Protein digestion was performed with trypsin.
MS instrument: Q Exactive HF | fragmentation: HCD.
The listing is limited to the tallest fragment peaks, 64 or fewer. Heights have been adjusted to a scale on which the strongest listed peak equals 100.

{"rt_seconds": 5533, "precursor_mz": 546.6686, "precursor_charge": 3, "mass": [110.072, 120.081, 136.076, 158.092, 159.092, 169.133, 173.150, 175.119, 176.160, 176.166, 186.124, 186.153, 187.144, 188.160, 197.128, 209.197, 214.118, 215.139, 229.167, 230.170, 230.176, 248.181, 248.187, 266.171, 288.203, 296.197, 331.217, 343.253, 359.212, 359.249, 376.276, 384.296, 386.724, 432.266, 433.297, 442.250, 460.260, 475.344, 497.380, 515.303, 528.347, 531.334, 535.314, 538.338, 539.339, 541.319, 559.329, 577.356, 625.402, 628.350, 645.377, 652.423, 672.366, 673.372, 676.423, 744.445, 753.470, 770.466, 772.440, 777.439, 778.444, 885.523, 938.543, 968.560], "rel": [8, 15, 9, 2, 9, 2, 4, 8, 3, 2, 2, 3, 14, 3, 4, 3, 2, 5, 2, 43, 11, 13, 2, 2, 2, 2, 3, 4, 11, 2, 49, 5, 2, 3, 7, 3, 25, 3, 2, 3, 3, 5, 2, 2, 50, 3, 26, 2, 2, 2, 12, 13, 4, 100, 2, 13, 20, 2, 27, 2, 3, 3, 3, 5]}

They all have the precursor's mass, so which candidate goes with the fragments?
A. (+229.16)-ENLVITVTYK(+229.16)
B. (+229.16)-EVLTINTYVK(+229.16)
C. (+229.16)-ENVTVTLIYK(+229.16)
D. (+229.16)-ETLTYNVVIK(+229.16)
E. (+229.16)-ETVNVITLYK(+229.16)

(+229.16)-ETVNVITLYK(+229.16), labeled E. Matches among the b and y ions: 3 for A, 3 for B, 6 for C, 3 for D and 10 for E.

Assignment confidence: 0.99
What each peak is:
m/z 136.076: Y immonium
m/z 186.124: int VN-CO
m/z 187.144: int IT-CO
m/z 197.128: int IT-H2O
m/z 214.118: int VN
m/z 215.139: int IT
m/z 230.170: tag ion
m/z 331.217: a1
m/z 359.212: b1
m/z 359.249: y1-NH3
m/z 376.276: y1
m/z 432.266: a2
m/z 442.250: b2-H2O
m/z 460.260: b2
m/z 531.334: a3
m/z 539.339: y2
m/z 541.319: b3-H2O
m/z 559.329: b3
m/z 645.377: a4
m/z 652.423: y3
m/z 673.372: b4
m/z 744.445: a5
m/z 753.470: y4
m/z 772.440: b5
m/z 885.523: b6
m/z 968.560: b7-H2O